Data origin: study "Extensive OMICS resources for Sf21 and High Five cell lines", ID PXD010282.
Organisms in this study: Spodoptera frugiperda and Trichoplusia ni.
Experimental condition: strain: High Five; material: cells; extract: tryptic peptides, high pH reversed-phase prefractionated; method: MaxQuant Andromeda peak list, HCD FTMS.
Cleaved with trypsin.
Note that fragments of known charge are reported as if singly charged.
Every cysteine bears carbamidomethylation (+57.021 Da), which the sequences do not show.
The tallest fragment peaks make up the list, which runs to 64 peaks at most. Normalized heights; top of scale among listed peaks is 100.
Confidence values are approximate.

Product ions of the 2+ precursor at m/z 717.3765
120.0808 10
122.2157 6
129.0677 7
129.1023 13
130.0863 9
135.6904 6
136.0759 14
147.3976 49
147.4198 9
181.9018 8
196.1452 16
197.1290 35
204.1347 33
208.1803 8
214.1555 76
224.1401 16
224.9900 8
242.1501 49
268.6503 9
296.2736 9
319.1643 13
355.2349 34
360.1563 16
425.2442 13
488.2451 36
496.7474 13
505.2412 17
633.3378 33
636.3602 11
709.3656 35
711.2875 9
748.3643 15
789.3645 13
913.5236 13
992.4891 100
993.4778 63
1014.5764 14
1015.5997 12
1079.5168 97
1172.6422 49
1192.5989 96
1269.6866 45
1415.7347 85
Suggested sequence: QLLSPFDKWDGK
Match confidence: firm
Mods: none
Elemental formula: C67H100N16O19
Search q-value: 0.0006
Protein match: Aconitate hydratase, mitochondrial (LOC113494725, A0A7E5VL02)
Taxon: Trichoplusia ni
Termini: one end was not made by the enzyme
Peak annotations: y2 at 204.1347 | y3 at 319.1643 | y4 at 505.2412 | y5 at 633.3378 | y6 at 748.3643 | y8 at 992.4891 | y8++ at 496.7474 | y9 at 1079.5168 | y10 at 1192.5989 | b2 at 242.1501 | b3 at 355.2349 | y1-H2O at 129.1023 | y1-NH3 at 130.0863 | b2-H2O at 224.1401 | b4-NH3 at 425.2442 | a2 at 214.1555 | int PFD at 360.1563 | imm F at 120.0808